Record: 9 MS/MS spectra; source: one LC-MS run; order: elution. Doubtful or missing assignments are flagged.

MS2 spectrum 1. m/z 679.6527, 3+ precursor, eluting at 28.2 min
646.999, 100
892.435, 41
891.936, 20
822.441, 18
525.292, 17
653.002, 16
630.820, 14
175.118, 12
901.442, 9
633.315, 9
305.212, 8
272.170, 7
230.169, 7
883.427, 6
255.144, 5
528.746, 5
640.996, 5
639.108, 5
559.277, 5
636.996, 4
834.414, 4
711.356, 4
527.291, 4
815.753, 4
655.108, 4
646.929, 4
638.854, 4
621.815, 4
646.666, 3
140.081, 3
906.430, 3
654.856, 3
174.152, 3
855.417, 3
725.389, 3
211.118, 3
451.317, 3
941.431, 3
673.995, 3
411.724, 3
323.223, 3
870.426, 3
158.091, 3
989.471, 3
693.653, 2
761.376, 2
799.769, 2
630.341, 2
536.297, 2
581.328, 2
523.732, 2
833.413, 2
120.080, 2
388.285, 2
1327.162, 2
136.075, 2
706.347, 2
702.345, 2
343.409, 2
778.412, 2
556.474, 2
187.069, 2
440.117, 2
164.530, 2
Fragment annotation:
175.12: y1 +R
272.17: y2 +P
527.29: y5 +PAS
725.39: y7 +PT
822.44: y8 +P
411.72: y8 2+
525.29: y10 2+ +AR
711.36: y14 2+
158.09: y1-NH3
255.14: y2-NH3
702.35: y14-H2O 2+
633.32: b4-H3PO4
761.38: b6-H3PO4
559.28: b9-H3PO4 2+
834.41: b15-H3PO4 2+
647.00: parent-H3PO4 3+
187.07: internal DA
305.21: tag ion
Ranking:
#1 [+304.2071]-SGS[+79.9663]DAGEARPPTPASPR, 0.70
#2 [+304.2071]-S[+79.9663]GSDAGEARPPTPASPR, 0.25

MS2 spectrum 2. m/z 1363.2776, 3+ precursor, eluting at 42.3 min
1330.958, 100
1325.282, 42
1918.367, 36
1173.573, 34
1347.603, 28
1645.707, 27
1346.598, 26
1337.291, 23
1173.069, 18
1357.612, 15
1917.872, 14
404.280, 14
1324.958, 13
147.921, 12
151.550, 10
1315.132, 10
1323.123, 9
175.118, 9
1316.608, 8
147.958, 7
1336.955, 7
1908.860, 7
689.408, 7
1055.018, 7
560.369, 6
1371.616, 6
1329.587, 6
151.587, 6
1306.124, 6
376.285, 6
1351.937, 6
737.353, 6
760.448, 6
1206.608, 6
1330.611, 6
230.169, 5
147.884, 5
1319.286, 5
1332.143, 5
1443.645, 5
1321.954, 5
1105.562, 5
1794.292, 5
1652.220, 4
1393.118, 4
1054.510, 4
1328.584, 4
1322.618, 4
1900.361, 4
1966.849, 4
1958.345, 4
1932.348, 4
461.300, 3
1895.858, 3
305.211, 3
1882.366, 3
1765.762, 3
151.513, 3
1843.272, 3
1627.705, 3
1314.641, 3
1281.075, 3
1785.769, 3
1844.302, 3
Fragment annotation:
175.12: y1 +R
737.35: y6
1346.60: y11
1645.71: y14 +PSD
404.28: b1 +[+304.2071]-V
461.30: b2 +G
560.37: b3 +V
689.41: b4 +E
760.45: b5 +A
1105.56: b8 +SEE
1206.61: b9 +T
1054.51: b18 2+
1371.62: b24 2+
1328.58: y11-H2O
1627.71: y14-H2O
1785.77: y16-H3PO4
1173.07: b21-H3PO4 2+
1322.62: b24-H3PO4 2+
376.29: a1
1330.61: parent-H3PO4 3+
1357.61: parent-NH3 3+
305.21: tag ion
1055.02: b18 2+ iso1
1173.57: b21-H3PO4 2+ iso1
1323.12: b24-H3PO4 2+ iso1
1329.59: y11-H2O iso1
1347.60: y11 iso1
Ranking:
#1 [+304.2071]-VGVEASEETPQTSSSSARPGT[+79.9663]PSDHQSQEASQFER, 0.80

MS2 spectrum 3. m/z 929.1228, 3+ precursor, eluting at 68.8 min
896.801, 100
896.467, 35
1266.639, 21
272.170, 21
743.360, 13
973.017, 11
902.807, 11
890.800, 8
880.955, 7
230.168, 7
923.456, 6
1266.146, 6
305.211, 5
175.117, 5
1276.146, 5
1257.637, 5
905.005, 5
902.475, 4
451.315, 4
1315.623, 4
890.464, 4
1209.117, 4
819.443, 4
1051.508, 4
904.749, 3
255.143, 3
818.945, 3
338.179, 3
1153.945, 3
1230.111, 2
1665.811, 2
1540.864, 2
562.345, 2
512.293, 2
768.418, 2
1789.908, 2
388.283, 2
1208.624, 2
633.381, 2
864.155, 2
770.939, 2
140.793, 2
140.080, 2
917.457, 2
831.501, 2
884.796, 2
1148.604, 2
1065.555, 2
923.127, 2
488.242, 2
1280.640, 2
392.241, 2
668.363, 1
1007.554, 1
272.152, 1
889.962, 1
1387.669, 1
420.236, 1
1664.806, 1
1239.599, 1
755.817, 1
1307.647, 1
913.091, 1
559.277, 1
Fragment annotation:
175.12: y1 +R
272.17: y2 +P
488.24: y4 +SE
559.28: y5 +A
743.36: y7 +PS
392.24: b1 +[+304.2071]-S
562.35: b3 +GL
633.38: b4 +A
512.29: b7 2+ +FSR
668.36: b10 2+ +PSQ
768.42: b12 2+ +LS
818.95: b13 2+ +T
255.14: y2-NH3
1051.51: y11-H3PO4
1239.60: y13-H3PO4
1664.81: y17-H3PO4
973.02: b17-H3PO4 2+
1208.62: b22-H3PO4 2+
896.47: parent-H3PO4 3+
923.13: parent-H2O 3+
923.46: parent-NH3 3+
305.21: tag ion
819.44: b13 2+ iso1
896.80: parent-H3PO4 3+ iso1
1209.12: b22-H3PO4 2+ iso1
1665.81: y17-H3PO4 iso1
Ranking:
#1 [+304.2071]-SGLAFSRPSQLSTPAAS[+79.9663]PSASEPR, 0.98
Molecular formula: C110[13C]7H191N32[15N]2O42P
Organism: Homo sapiens

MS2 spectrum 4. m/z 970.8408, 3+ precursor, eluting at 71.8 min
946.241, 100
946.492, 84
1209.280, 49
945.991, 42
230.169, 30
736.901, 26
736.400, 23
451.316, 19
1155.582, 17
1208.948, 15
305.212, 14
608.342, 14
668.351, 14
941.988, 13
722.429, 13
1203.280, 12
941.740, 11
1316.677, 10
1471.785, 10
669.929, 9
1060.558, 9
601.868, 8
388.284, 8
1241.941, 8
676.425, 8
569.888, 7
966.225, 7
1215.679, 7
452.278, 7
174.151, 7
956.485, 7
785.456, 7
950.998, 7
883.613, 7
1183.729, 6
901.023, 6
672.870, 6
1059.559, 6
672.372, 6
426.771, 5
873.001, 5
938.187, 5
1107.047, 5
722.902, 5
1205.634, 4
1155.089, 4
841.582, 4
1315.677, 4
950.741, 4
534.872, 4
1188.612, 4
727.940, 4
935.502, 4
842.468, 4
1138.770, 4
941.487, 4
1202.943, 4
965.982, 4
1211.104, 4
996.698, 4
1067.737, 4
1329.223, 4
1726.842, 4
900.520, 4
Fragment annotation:
451.32: y1 +K[+304.2071]
722.43: y4 +PSS
945.99: y16 2+
426.77: b2 2+ +[+304.2071]-K[+304.2071]D
601.87: b6-H3PO4 2+
938.19: parent-H3PO4 3+
305.21: tag ion
946.49: y16 2+ iso1
Ranking:
#1 [+304.2071]-K[+304.2071]DAPIS[+79.9663]PASIASSSSTPSSK[+304.2071], 0.65
#2 [+304.2071]-K[+304.2071]DAPISPASIASSSST[+79.9663]PSSK[+304.2071], 0.05

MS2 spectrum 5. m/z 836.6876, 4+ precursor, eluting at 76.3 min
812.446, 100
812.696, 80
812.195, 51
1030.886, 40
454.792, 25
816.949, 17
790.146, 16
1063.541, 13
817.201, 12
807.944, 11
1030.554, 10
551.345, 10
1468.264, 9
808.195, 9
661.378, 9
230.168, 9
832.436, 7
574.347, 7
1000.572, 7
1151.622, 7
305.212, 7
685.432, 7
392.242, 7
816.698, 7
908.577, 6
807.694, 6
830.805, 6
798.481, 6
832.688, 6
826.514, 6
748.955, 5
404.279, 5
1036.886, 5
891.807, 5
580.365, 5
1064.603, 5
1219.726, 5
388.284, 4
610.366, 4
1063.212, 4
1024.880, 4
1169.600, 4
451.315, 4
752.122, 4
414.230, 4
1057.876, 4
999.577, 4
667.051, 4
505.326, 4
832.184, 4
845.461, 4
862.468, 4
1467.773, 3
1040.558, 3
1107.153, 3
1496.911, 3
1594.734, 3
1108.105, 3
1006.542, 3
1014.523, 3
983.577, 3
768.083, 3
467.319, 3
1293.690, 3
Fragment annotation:
451.32: y1 +K[+304.2071]
908.58: y5
454.79: y5 2+
1219.73: y8 +PVD
610.37: y8 2+
826.51: y9 2+ +K[+304.2071]
551.35: y9 3+
667.05: y12 3+ +TMD
1108.11: y14 2+ +SE
1151.62: y15 2+ +S
768.08: y15 3+
862.47: y18 3+ +PSV
392.24: b1 +[+304.2071]-S
505.33: b2 +I
574.35: b3-H3PO4
661.38: b4-H3PO4
845.46: b6-H3PO4
1594.73: b13-H3PO4
1169.60: b17-H3PO4 2+
812.20: parent-H3PO4 4+
832.18: parent-H2O 4+
832.44: parent-NH3 4+
305.21: tag ion
812.45: parent-H3PO4 4+ iso1
812.70: parent-H3PO4 4+ iso2
832.69: parent-NH3 4+ iso1
Ranking:
#1 [+304.2071]-SIS[+79.9663]SPSVSSETMDK[+304.2071]PVDLSTRK[+304.2071], 0.45
#2 [+304.2071]-SISS[+79.9663]PSVSSETMDK[+304.2071]PVDLSTRK[+304.2071], 0.45
Organism: Homo sapiens

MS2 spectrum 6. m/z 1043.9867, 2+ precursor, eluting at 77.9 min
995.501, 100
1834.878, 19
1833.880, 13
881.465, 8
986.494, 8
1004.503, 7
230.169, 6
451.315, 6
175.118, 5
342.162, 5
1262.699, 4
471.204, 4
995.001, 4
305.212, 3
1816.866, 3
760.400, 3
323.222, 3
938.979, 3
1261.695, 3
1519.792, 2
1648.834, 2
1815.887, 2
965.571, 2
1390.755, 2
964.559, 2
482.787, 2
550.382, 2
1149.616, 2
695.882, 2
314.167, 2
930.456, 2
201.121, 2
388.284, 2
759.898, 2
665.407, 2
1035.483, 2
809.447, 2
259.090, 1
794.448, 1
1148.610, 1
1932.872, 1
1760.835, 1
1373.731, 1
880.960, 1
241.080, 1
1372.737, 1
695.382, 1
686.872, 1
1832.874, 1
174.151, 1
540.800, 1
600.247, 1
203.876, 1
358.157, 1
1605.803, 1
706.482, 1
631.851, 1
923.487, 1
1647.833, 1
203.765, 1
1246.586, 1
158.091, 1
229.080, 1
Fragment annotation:
175.12: y1 +R
706.48: y3 +K[+304.2071]V
964.56: y5 +EE
1246.59: y7 +S[+79.9663]D
229.08: b2 +[+42.0106]-AD
342.16: b3 +L
471.20: b4 +E
600.25: b5 +E
158.09: y1-NH3
1148.61: y7-H3PO4
1261.70: y8-H3PO4
695.38: y9-H3PO4 2+
759.90: y10-H3PO4 2+
1647.83: y11-H3PO4
880.96: y12-H3PO4 2+
314.17: a3
995.00: parent-H3PO4 2+
1035.48: parent-NH3 2+
305.21: tag ion
695.88: y9-H3PO4 2+ iso1
965.57: y5 iso1
1149.62: y7-H3PO4 iso1
Ranking:
#1 [+42.0106]-ADLEEQLS[+79.9663]DEEK[+304.2071]VR, 0.90
Molecular formula: C78[13C]7H141N20[15N]2O36P

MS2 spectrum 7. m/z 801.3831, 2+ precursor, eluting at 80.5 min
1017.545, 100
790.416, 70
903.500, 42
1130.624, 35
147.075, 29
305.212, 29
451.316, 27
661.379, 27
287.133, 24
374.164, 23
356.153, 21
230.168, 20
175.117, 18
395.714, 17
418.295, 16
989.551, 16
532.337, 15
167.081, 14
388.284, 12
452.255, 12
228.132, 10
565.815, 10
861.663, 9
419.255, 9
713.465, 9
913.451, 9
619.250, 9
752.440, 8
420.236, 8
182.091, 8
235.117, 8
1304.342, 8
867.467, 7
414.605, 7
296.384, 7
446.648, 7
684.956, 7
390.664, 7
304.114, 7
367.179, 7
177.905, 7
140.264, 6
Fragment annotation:
147.08: y1 +Q
419.26: b1 +[+304.2071]-N
532.34: b2 +L
661.38: b3 +E
790.42: b4 +E
903.50: b5 +L
1017.55: b6 +N
1130.62: b7 +I
287.13: y3-H3PO4
374.16: y4-H3PO4
989.55: a6
228.13: internal LN
305.21: tag ion
Ranking:
#1 [+304.2071]-NLEELNISS[+79.9663]AQ, 0.90
#2 [+304.2071]-NLEELNIS[+79.9663]SAQ, 0.10
Molecular formula: C58[13C]7H110N15[15N]2O27P
Organism: Homo sapiens

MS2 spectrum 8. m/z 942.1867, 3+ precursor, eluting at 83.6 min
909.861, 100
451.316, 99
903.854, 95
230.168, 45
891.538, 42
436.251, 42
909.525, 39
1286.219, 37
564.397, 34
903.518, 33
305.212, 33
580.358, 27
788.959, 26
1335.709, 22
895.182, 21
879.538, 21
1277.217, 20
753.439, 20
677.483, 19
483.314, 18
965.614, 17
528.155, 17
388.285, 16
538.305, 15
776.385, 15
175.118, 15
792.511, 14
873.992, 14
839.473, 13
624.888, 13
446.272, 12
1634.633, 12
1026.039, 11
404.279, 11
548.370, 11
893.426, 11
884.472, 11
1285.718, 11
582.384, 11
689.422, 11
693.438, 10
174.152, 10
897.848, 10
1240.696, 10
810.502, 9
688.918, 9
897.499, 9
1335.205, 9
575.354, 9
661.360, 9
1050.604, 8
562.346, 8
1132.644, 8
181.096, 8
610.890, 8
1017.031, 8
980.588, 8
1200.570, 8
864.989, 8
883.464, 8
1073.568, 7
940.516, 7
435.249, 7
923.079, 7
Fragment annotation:
451.32: y1 +K[+304.2071]
564.40: y2 +L
677.48: y3 +I
792.51: y4 +D
879.54: y5 +S
980.59: y6 +T
404.28: b1 +[+304.2071]-V
965.61: b3 +K[+304.2071]E
483.31: b3 2+
575.35: b5 2+ +PS
624.89: b6 2+ +V
688.92: b7 2+ +Q
753.44: b8 2+ +E
788.96: b9 2+ +A
839.47: b10 2+ +T
873.99: b11-H3PO4 2+
909.53: parent-H3PO4 3+
305.21: tag ion
689.42: b7 2+ iso1
909.86: parent-H3PO4 3+ iso1
Ranking:
#1 [+304.2071]-VK[+304.2071]EPSVQEATS[+79.9663]TSDILK[+304.2071], 0.90
#2 [+304.2071]-VK[+304.2071]EPSVQEAT[+79.9663]STSDILK[+304.2071], 0.10
Molecular formula: C102[13C]21H210N23[15N]6O42P

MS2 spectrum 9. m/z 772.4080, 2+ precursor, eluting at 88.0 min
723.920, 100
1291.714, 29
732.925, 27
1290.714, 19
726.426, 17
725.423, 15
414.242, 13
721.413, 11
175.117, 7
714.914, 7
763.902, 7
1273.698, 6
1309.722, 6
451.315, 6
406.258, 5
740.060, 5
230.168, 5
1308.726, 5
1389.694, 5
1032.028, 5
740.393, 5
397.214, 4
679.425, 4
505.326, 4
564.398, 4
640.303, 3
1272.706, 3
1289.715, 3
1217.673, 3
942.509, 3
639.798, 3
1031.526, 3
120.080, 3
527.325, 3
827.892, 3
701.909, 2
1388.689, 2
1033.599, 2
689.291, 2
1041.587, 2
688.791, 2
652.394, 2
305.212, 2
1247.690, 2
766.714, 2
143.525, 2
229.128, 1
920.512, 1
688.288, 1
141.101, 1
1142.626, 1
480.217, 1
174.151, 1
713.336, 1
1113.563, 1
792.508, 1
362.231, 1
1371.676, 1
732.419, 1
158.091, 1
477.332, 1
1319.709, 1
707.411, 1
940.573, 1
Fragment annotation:
175.12: y1 +R
414.24: y4 +PAA
527.33: y5 +L
725.42: y7 +PT
406.26: b1 +[+304.2071]-T
505.33: b2 +V
652.39: b3 +F
158.09: y1-NH3
229.13: y2-NH3
397.21: y4-NH3
707.41: y7-H2O
721.41: b4-H3PO4
477.33: a2
120.08: imm(F)
305.21: tag ion
Ranking:
#1 [+304.2071]-TVFS[+79.9663]PTLPAAR, 0.99
Molecular formula: C61[13C]7H112N15[15N]2O21P
Organism: Homo sapiens

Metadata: Species in the dataset: Homo sapiens and Bos taurus. The sample: strain: Expi293; material: cell line tryptic peptides; treatment: pooled quench conditions; extract: phosphopeptide enriched (Zr IMAC); pooled channels: Tris, hydroxylamine, methylamine quench. The digest was prepared with trypsin. Instrument and fragmentation method: Orbitrap Ascend, HCD.